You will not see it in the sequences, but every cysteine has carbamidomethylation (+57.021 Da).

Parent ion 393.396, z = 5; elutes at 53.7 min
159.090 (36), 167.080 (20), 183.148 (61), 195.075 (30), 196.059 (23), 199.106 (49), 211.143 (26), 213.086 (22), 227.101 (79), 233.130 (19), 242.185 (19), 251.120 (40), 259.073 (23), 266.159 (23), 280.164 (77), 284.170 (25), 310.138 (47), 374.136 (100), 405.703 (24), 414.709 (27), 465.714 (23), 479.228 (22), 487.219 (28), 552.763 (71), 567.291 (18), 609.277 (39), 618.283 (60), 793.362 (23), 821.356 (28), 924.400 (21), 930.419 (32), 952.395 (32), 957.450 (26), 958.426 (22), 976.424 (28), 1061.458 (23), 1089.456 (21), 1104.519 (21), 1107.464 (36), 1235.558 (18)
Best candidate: LPEM(+15.99)LKMFEDRLCHK
How sure: confident
Explained intensity: 42%
Backbone bonds with an ion: 7 of 14
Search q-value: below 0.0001
From protein: Glutathione S-transferase class-mu 26 kDa isozyme (P08515)
Position in protein: 126-140
Organism: Schistosoma japonicum
Precursor neutral mass: 1961.944 Da
Residues whose order the peaks leave open: L1-P2, E3-M4, L5-K6, D10-C13, H14-K15
Peaks accounted for: 183.148 is a2, 211.143 is b2, 266.159 is y2-H2O, 284.170 is y2, 374.136 is int. PEM(+15.99), 405.703 is y6-H2O²⁺, 414.709 is y6²⁺, 479.228 is y7²⁺, 487.219 is b4, 552.763 is y8²⁺, 609.277 is y9-H2O²⁺, 618.283 is y9²⁺, 957.450 is y7, 1104.519 is y8, 1235.558 is y9

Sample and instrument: The analysed material came from Mus musculus. Sample details: material: neutrophils; treatment: fMLP; bait GST-Rac1-G15A; extract: GST-Rac1-G15A pull-down, high-pH reversed-phase fractions. The protein sample was treated with trypsin for digestion. Acquisition details: instrument Orbitrap Fusion Lumos, fragmentation HCD.